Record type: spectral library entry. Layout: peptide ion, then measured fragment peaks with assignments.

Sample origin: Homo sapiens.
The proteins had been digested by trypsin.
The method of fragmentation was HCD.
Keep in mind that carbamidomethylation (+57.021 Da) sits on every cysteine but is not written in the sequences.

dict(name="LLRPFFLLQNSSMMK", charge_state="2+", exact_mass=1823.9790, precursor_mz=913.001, peakList=[(129.1028,41,"y1-H2O+"),(130.0869,26,"y1-NH3+"),(147.1133,55,"y1+"),(199.1811,19,"a2+"),(202.0832,7,"internal-NS"),(217.1344,7,"internal-PF-CO"),(227.1760,11,"b2+"),(243.1110,10,"internal-QN"),(245.1285,6,"internal-PF"),(260.1437,14,"y2-H2O+"),(271.1043,8),(278.1542,100,"y2+"),(355.2823,9,"a3+"),(381.1530,7),(383.2777,86,"b3+"),(392.1965,9,"internal-PFF"),(409.1949,39,"y3+"),(444.2810,10,"b7++"),(496.2275,34,"y4+"),(500.8224,16,"b8++"),(509.9935,14),(564.8526,18,"b9++"),(583.2579,30,"y5+"),(621.8752,19,"b10++"),(627.3981,17,"b5+"),(656.3839,11,"b11-H2O++"),(665.3896,21,"b11++"),(690.8954,21),(697.3021,37,"y6+"),(699.9012,28,"b12-H2O++"),(708.9068,16,"b12++"),(746.4608,9),(765.4154,13,"b13-H2O++"),(774.4709,30,"b6+"),(799.9114,14,"y13++"),(808.3350,9,"y7-NH3+"),(825.3630,24,"y7+"),(826.3555,7),(859.5593,17,"a7+"),(887.5523,68,"b7+"),(894.9936,8),(895.4861,14),(903.9958,35,"prec-H2O++"),(904.4893,58,"prec-NH3++"),(938.4423,28,"y8+"),(972.6377,17,"a8+"),(1000.6373,88,"b8+"),(1051.5311,15,"y9+"),(1100.7124,13),(1128.6943,59,"b9+"),(1198.6100,12,"y10+"),(1214.7366,9,"a10+"),(1242.7399,26,"b10+"),(1301.7795,15,"a11+"),(1329.7698,23,"b11+"),(1388.8046,15,"a12+"),(1398.7877,17,"b12-H2O+"),(1416.8046,46,"b12+"),(1442.7205,55,"y12+"),(1519.8488,32,"a13+"),(1547.8429,73,"b13+"),(1650.8846,15,"a14+"),(1678.8835,37,"b14+"),(1696.9086,11)])
Conf.: high

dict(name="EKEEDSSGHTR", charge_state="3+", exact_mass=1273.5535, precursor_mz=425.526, peakList=[(102.0005,4),(102.0547,20,"a1+"),(107.2749,5),(110.0711,22,"immonium H"),(129.1023,100),(149.4556,5),(175.1192,18,"y1+"),(207.1171,16,"y3++"),(209.1043,7),(213.0890,6),(223.1084,8),(231.0993,16,"internal-EE-CO"),(235.6283,9,"y4++"),(240.1348,35,"b2-H2O+"),(241.0828,8,"internal-EE-H2O"),(243.1357,8),(246.1571,11),(259.0941,7,"internal-EE"),(270.1395,8,"y5-H2O++"),(276.1686,22,"y2+"),(279.1446,12,"y5++"),(291.8073,8),(307.7999,25),(322.6594,19,"y6++"),(325.8096,27),(351.1668,8),(356.1101,13),(361.6870,5),(369.1777,9,"b3-H2O+"),(369.2870,5),(376.8403,10),(380.1736,12,"y7++"),(382.5117,16,"y10+++"),(397.7976,16),(413.2276,11,"y3+"),(413.5183,11),(413.8564,12),(419.5219,68,"prec-H2O+++"),(423.4347,4),(435.6863,23,"y8-H2O++"),(444.6971,12,"y8++"),(470.2499,46,"y4+"),(491.2099,12),(500.2112,34,"b9++"),(509.2215,12,"y9++"),(517.2542,8),(519.2551,11),(557.2771,31,"y5+"),(565.1923,4),(573.2726,8,"y10++"),(573.7748,8,"y10++ 13C"),(593.4179,5),(606.3373,10),(613.2441,9,"b5-H2O+"),(644.3149,15,"y6+"),(655.2385,5),(665.7152,5),(735.3854,8),(759.3408,22,"y7+"),(764.1436,5),(888.3956,10,"y8+"),(1043.3679,5),(1095.2308,6),(1131.1105,5)])
Conf.: high

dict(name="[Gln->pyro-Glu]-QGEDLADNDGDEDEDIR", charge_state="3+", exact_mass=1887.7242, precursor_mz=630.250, peakList=[(130.0496,4),(136.0756,6),(141.0656,4,"a2+"),(169.0602,7,"b2+"),(173.0555,4,"internal-DG"),(175.1186,25,"y1+"),(185.0555,4),(187.0711,6,"internal-GE"),(199.0704,4),(201.1232,6),(202.0810,3,"internal-DN-CO"),(212.1025,5),(217.0815,4,"internal-ED-CO"),(227.0660,6,"internal-ED-H2O"),(230.0770,14,"internal-DN"),(245.0762,15,"internal-ED"),(270.1067,7,"a3+"),(273.0280,5),(284.0084,7),(288.2022,79,"y2+"),(298.1025,23,"b3+"),(323.1351,9),(323.6674,4),(345.1039,4,"internal-DND"),(349.1134,4),(367.1234,5),(385.0937,5),(395.1190,20,"b4-H2O+"),(399.1126,4),(403.2287,22,"y3+"),(413.1292,100,"b4+"),(416.1398,8,"internal-ADND"),(440.2606,18),(456.1325,4),(462.1978,5),(471.9847,3),(480.2073,11),(481.1953,4),(496.9940,8),(498.2186,22,"a5+"),(500.1257,4),(508.2033,6,"b5-H2O+"),(514.2593,6,"y4-H2O+"),(526.2139,27,"b5+"),(532.2723,28,"y4+"),(551.2428,7),(553.3442,4),(571.1644,4),(579.2397,4,"b6-H2O+"),(588.1901,4),(597.2495,8,"b6+"),(615.8321,5),(620.3414,4),(646.3290,16),(647.2982,59,"y5+"),(749.3904,7),(758.3284,16,"y6-H2O+"),(776.3389,37,"y6+"),(854.4249,4),(873.3471,4),(891.3685,16,"y7+"),(930.3780,5,"y8-H2O+"),(948.3876,27,"y8+"),(1063.4148,12,"y9+")])
Conf.: high